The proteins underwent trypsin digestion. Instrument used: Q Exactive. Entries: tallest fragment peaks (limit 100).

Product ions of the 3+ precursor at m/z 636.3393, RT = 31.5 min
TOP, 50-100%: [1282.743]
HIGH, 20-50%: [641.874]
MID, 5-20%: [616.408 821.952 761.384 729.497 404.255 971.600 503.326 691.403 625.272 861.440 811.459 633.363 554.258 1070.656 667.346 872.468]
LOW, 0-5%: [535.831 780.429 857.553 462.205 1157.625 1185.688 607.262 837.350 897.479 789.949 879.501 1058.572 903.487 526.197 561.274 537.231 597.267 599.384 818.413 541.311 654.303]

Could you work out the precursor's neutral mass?
That works out to 1905.996 Da: (m/z − 1.00728) × 3.

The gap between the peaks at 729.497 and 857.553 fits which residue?
Subtraction gives 128.056, which matches the residue mass of glutamine (Q) (128.059).

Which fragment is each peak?
404.255 [y3 +KEK], 503.326 [y4 +V], 616.408 [y5 +I], 729.497 [y6 +I], 857.553 [y7 +Q], 971.600 [y8 +N], 1070.656 [y9 +V], 535.831 [y9++], 1185.688 [y10 +D], 1282.743 [y11 +P], 641.874 [y11++], 691.403 [y12++ +V], 821.952 [y15++ +GGM[Oxidation]], 872.468 [y16++ +T], 526.197 [b5], 625.272 [b6 +V], 837.350 [b8 +PD], 599.384 [y5-NH3], 633.363 [y11-NH3++], 789.949 [y15-CH4SO++], 561.274 [b6-CH4SO], 607.262 [b6-H2O], 554.258 [int PDVNQ], 667.346 [int PDVNQI]

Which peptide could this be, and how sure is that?
YTGGM[Oxidation]VPDVNQIIVKEK
Probability correct: 0.99